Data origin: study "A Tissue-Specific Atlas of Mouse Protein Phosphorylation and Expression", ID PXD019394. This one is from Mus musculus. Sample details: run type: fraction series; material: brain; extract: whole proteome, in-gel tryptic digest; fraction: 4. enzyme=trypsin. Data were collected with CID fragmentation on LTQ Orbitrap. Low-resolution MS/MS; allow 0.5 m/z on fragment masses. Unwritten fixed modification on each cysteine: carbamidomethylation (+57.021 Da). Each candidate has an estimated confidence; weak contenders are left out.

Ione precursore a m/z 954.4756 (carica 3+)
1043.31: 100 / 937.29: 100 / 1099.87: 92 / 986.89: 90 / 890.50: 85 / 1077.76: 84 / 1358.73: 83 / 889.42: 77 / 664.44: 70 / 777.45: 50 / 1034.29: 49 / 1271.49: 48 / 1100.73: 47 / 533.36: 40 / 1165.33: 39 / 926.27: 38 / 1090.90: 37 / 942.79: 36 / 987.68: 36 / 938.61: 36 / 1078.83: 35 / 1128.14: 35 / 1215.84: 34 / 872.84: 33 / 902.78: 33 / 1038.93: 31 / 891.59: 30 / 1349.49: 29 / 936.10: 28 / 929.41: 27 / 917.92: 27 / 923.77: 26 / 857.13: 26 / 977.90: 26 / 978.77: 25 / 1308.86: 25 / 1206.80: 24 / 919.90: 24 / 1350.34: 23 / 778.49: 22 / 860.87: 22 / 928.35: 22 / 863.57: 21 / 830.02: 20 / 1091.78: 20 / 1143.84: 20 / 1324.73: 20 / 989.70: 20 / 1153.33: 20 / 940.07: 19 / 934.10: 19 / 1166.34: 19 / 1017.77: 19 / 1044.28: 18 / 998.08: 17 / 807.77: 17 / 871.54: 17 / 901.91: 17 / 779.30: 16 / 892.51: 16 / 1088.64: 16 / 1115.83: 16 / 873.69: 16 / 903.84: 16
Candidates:
1. TLTLEETTEQHSMLEEVILMTEGVK: 90%
Elemental formula: C122H205N29O45S2
Mass error: -1.3 ppm
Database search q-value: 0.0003
Protein match: Ras-specific guanine nucleotide-releasing factor 1 (Rasgrf1, P27671)
Taxon: Mus musculus
Measured neutral mass: 2860.405 Da
Peak annotations:
1043.31: 100 = b18++ / 937.29: 100 = b16++ / 1099.87: 92 = b19++ / 986.89: 90 = y17++ or b17++ / 890.50: 85 = y8 / 1077.76: 84 = ? / 1358.73: 83 = ? / 889.42: 77 = b8 / 664.44: 70 = y6 / 777.45: 50 = y7 / 1034.29: 49 = ? / 1271.49: 48 = ? / 1100.73: 47 = ? / 533.36: 40 = y5 / 1165.33: 39 = b20++ / 926.27: 38 = ? / 1090.90: 37 = ? / 942.79: 36 = ? / 987.68: 36 = ? / 938.61: 36 = ? / 1078.83: 35 = ? / 1128.14: 35 = ? / 1215.84: 34 = b21++ / 872.84: 33 = b15++ / 902.78: 33 = ? / 1038.93: 31 = ? / 891.59: 30 = y8 isotope / 1349.49: 29 = ? / 936.10: 28 = ? / 929.41: 27 = ? / 917.92: 27 = ? / 923.77: 26 = ? / 857.13: 26 = ? / 977.90: 26 = ? / 978.77: 25 = ? / 1308.86: 25 = b23++ / 1206.80: 24 = b21-H2O++ / 919.90: 24 = ? / 1350.34: 23 = ? / 778.49: 22 = y7 isotope / 860.87: 22 = ? / 928.35: 22 = ? / 863.57: 21 = b15-H2O++ / 830.02: 20 = ? / 1091.78: 20 = ? / 1143.84: 20 = ? / 1324.73: 20 = ? / 989.70: 20 = y9 / 1153.33: 20 = ? / 940.07: 19 = ? / 934.10: 19 = ? / 1166.34: 19 = ? / 1017.77: 19 = ? / 1044.28: 18 = ? / 998.08: 17 = ? / 807.77: 17 = b14++ / 871.54: 17 = b8-H2O / 901.91: 17 = ? / 779.30: 16 = ? / 892.51: 16 = ? / 1088.64: 16 = ? / 1115.83: 16 = ? / 873.69: 16 = ? / 903.84: 16 = ?